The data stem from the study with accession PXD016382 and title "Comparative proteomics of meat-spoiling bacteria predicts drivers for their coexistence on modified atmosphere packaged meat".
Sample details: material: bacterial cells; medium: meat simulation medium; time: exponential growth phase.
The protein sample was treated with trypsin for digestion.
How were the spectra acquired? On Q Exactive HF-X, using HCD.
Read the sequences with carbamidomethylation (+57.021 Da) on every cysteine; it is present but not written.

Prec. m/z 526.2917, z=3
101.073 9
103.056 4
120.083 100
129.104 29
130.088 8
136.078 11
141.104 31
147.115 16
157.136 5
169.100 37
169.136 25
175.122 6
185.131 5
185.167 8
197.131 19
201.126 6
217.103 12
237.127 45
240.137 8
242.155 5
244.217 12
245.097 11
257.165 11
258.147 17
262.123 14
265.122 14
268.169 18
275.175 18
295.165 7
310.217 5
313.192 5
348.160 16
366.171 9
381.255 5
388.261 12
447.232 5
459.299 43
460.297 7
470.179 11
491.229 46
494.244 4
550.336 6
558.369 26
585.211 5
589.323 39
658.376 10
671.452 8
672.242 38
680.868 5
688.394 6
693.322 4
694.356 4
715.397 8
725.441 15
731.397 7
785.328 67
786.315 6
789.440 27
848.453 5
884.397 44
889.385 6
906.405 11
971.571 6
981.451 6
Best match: FNSEKDANLVAIQK, probability 99%
Molecular formula: C69H113N19O23
Precursor mass error: +17.5 ppm
Explained intensity: 36%
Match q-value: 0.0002
Taxon: Brochothrix thermosphacta
Explained peaks:
147.12: y1
275.18: y2
388.26: y3
459.30: y4
558.37: y5
671.45: y6
971.57: y9
550.34: y10 2+
658.38: y12 2+
715.40: y13 2+
262.12: b2
906.41: b8
129.10: y1-H2O
130.09: y1-NH3
257.17: y2-H2O
258.15: y2-NH3
245.10: b2-NH3
889.39: b8-NH3
313.19: internal AIQ
101.07: imm(Q)
120.08: imm(F)
Likely co-fragmented peptide: TYTVPM(+15.99)VAR/2 at m/z 527.28, with y1 175.12, b2 265.12, b3 366.17, y5 589.32, y6 688.39, y7 789.44